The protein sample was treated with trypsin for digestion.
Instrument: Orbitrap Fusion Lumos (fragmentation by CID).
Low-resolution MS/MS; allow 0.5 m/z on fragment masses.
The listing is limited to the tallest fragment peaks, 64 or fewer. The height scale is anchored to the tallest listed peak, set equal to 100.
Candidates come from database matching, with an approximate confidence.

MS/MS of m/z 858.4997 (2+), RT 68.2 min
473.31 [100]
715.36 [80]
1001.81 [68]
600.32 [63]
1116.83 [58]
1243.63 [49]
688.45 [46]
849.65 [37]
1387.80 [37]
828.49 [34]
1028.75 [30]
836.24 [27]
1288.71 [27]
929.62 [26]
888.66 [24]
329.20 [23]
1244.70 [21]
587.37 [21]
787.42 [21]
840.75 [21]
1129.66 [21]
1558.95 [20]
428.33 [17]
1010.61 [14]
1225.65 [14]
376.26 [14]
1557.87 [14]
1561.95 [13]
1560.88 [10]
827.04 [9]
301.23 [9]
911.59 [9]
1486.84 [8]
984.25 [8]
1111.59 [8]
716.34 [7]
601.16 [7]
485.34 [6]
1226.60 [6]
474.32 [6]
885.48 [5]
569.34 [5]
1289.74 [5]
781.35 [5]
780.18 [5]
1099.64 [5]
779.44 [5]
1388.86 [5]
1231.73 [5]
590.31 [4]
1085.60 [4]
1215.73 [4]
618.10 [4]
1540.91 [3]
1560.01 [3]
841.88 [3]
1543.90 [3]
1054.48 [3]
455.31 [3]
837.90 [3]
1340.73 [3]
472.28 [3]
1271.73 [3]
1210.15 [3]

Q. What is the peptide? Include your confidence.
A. (tmt)-VVGDDLTVTNPK(tmt)
Chance of being right: 99%
Close rivals: none

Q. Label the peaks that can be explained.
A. [(376.26, "y1"), (473.31, "y2"), (587.37, "y3"), (688.45, "y4"), (787.42, "y5"), (888.66, "y6"), (1001.81, "y7"), (1116.83, "y8"), (1231.73, "y9"), (1288.71, "y10"), (1387.80, "y11"), (329.20, "b1"), (428.33, "b2"), (485.34, "b3"), (600.32, "b4"), (715.36, "b5"), (828.49, "b6"), (929.62, "b7"), (1028.75, "b8"), (1129.66, "b9"), (1243.63, "b10"), (1340.73, "b11"), (455.31, "y2-H2O"), (569.34, "y3-H2O"), (1099.64, "y8-NH3"), (1271.73, "y10-NH3"), (911.59, "b7-H2O"), (1010.61, "b8-H2O"), (1111.59, "b9-H2O"), (1225.65, "b10-H2O"), (301.23, "a1"), (1215.73, "a10"), (849.65, "prec-H2O^2"), (474.32, "y2+i"), (601.16, "b4+i"), (716.34, "b5+i"), (1244.70, "b10+i"), (1289.74, "y10+i"), (1388.86, "y11+i")]

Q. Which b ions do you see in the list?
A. b1, b2, b3, b4, b5, b6, b7, b8, b9, b10 and b11.

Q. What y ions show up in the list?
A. y1, y2, y3, y4, y5, y6, y7, y8, y9, y10 and y11.

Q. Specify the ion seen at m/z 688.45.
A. m/z 688.45: y4, the last 4 residues (TNPK), charge 1+.